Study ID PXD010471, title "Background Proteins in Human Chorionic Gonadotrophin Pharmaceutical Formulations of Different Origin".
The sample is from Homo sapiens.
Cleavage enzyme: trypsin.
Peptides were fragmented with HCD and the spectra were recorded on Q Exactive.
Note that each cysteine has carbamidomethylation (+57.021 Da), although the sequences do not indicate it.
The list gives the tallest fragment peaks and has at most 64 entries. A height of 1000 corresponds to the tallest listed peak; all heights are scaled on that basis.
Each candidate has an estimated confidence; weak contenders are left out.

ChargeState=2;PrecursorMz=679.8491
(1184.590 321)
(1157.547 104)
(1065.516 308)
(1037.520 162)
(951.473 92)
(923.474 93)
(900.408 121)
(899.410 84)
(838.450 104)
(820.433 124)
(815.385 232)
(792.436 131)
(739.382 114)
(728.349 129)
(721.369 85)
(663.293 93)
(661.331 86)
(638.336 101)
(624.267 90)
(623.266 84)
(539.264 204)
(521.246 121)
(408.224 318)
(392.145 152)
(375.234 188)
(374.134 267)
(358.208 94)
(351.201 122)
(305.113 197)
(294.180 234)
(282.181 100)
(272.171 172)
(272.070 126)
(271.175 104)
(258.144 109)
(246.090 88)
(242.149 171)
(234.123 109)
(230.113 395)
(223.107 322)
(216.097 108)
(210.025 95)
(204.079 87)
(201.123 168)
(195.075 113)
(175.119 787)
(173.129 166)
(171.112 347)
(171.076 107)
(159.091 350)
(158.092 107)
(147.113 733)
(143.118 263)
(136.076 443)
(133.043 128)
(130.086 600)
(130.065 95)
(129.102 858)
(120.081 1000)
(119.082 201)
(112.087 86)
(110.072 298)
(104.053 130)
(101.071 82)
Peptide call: SYNRVTVMGGFK (very high)
Mods: none | Elemental formula: C60H95N17O17S | Precursor mass error: +1.8 ppm | Share of listed intensity explained: 48% | Cleavages seen: 8 of 11 | Taxon: Homo sapiens | Measured neutral mass: 1357.684 Da
Peak assignments: imm. M = 104.053 | imm. R-NH3 = 112.087 | imm. F = 120.081 | y1-H2O+ = 129.102 | y1-NH3+ = 130.086 | imm. Y = 136.076 | y1+ = 147.113 | a2+ = 223.107 | internal-MGG = 246.090 | y2+ = 294.180 | y3+ = 351.201 | y4+ = 408.224 | b4+ = 521.246 | y5+ = 539.264 | y6+ = 638.336 | b6+ = 721.369 | y7+ = 739.382 | a7+ = 792.436 | b7+ = 820.433 | y8+ = 838.450 | a8+ = 923.474 | b8+ = 951.473 | a10+ = 1037.520 | b10+ = 1065.516